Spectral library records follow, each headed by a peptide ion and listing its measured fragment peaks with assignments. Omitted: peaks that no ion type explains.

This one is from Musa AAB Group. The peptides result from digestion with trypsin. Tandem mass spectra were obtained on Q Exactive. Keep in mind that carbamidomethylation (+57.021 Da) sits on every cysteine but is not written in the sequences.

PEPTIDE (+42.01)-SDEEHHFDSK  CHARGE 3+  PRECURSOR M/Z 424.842
* 88.040|37 <immonium D>
* 102.055|91 <a1>
* 110.071|55 <immonium H>
* 120.081|22 <immonium F>
* 129.101|96 <y1-18>
* 147.112|43 <y1>
* 227.066|15 <b2-18>
* 234.144|100 <y2>
* 245.076|17 <b2>
* 349.170|7 <y3>
* 385.682|11 <y6^2+>
* 400.161|10 <int(HFD)>
* 441.197|10 <y7-18^2+>
* 450.200|9 <y7^2+>
* 478.228|8 <y4-18>
* 496.238|16 <y4>
* 505.721|17 <y8-18^2+>
* 511.178|13 <b8-18^2+>
* 514.722|10 <y8^2+>
* 563.229|7 <y9-18^2+>
* 563.728|7 <y9-17^2+>
* 572.238|35 <y9^2+>
* 633.295|15 <y5>
* 770.352|7 <y6>
* 777.285|4 <b6>
Match confidence: secure

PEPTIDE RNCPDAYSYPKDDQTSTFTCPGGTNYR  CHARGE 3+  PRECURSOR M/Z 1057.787
* 226.155|14 <int(PK)>
* 271.151|2 <b2>
* 338.182|3 <y2>
* 341.181|4 <int(PKD)>
* 431.182|8 <b3>
* 452.225|4 <y3>
* 456.209|6 <int(PKDD)>
* 584.268|4 <int(PKDDQ)>
* 610.297|4 <y5>
* 626.236|1 <b5-17>
* 643.261|32 <b5>
* 667.311|8 <y6>
* 685.316|12 <int(PKDDQT)>
* 714.296|12 <b6>
* 734.319|11 <b12^2+>
* 747.338|6 <y7-17>
* 764.367|74 <y7>
* 783.318|2 <b13-17^2+>
* 791.833|20 <b13^2+>
* 849.368|4 <a7>
* 855.861|6 <b14^2+>
* 877.360|22 <b7>
* 897.383|3 <b15-18^2+>
* 906.384|5 <b15^2+>
* 924.398|31 <y8>
* 936.398|3 <a8>
* 946.378|8 <b8-18>
* 964.392|26 <b8>
* 991.430|2 <b17-18^2+>
* 991.923|4 <b17-17^2+>
* 1000.429|4 <b17^2+>
* 1013.956|1 <y18-18^2+>
* 1014.450|4 <y18-17^2+>
* 1022.948|28 <y18^2+>
* 1051.782|13 <precursor-18^3+>
* 1065.453|1 <b18-17^2+>
* 1073.960|4 <b18^2+>
* 1099.460|20 <a9>
* 1104.483|5 <y19^2+>
* 1109.446|6 <b9-18>
* 1110.440|6 <b9-17>
* 1115.979|4 <b19-17^2+>
* 1124.489|4 <b19^2+>
* 1127.455|100 <b9>
* 1147.999|3 <y20^2+>
* 1172.510|27 <y10>
* 1195.985|3 <b20-17^2+>
* 1204.504|8 <b20^2+>
* 1265.053|8 <y22^2+>
* 1273.561|19 <y11>
* 1281.541|5 <b22^2+>
* 1352.607|4 <b11>
* 1360.592|28 <y12>
* 1461.641|18 <y13>
* 1589.712|14 <y14>
* 1704.732|10 <y15>
* 1819.734|12 <y16>
* 2044.910|5 <y18>
Match confidence: secure

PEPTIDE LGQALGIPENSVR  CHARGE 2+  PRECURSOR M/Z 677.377
* 101.071|38 <immonium Q>
* 102.055|12 <immonium E>
* 157.107|14 <y1-18>
* 171.111|37 <b2>
* 342.213|13 <a4>
* 353.182|8 <b4-17>
* 370.208|34 <b4>
* 455.295|10 <a5>
* 466.265|7 <b5-17>
* 483.291|9 <b5>
* 540.311|10 <b6>
* 701.355|100 <y6>
* 814.438|15 <y7>
* 871.464|78 <y8>
* 984.541|22 <y9>
* 1055.587|17 <y10>
Match confidence: secure

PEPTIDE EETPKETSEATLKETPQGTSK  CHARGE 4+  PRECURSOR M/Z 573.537
* 187.144|12 <int(TL-28)>
* 189.086|13 <int(TS)>
* 215.138|9 <int(TL)>
* 217.082|25 <int(SE)>
* 231.100|98 <a2>
* 234.144|23 <y2>
* 240.134|10 <int(KE-18)>
* 241.081|54 <b2-18>
* 242.185|11 <int(LK)>
* 258.145|24 <int(KE)>
* 259.092|30 <b2>
* 284.123|10 <int(EAT-18)>
* 302.134|29 <int(EAT)>
* 309.166|59 <y6^2+>
* 342.129|56 <b3-18>
* 359.194|26 <int(KET)>
* 374.203|14 <y4-18>
* 392.213|66 <y4>
* 456.247|30 <int(ETPK)>
* 479.253|10 <y9-18^2+>
* 479.750|13 <y9-17^2+>
* 488.258|53 <y9^2+>
* 503.249|26 <y5-17>
* 525.263|12 <b14^3+>
* 543.274|9 <int(PKETS)>
* 544.800|48 <y10^2+>
* 595.324|62 <y11^2+>
* 599.310|9 <y6-18>
* 617.326|98 <y6>
* 630.844|100 <y12^2+>
* 644.669|54 <y18^3+>
* 678.354|46 <y19^3+>
* 686.362|9 <y13-18^2+>
* 686.857|11 <y13-17^2+>
* 695.365|38 <y13^2+>
* 696.324|31 <b6-18>
* 701.339|9 <y7-17>
* 718.371|47 <y7>
* 738.871|43 <y14^2+>
* 789.412|13 <y15^2+>
* 797.376|24 <b7-18>
* 828.901|12 <b15-18^2+>
* 829.402|29 <y8-18>
* 847.410|88 <y8>
* 853.925|31 <y16^2+>
* 975.517|40 <y9>
Match confidence: secure

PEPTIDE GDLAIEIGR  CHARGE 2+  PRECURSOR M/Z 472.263
* 86.097|100 <immonium L/I>
* 88.040|1 <immonium D>
* 102.055|3 <immonium E>
* 145.060|1 <a2>
* 175.119|7 <y1>
* 232.140|4 <y2>
* 243.134|3 <int(IE)>
* 258.142|2 <a3>
* 268.129|1 <b3-18>
* 286.139|17 <b3>
* 329.182|1 <a4>
* 339.165|1 <b4-18>
* 345.225|8 <y3>
* 357.176|6 <b4>
* 474.266|16 <y4>
* 587.350|24 <y5>
* 658.386|18 <y6>
Match confidence: secure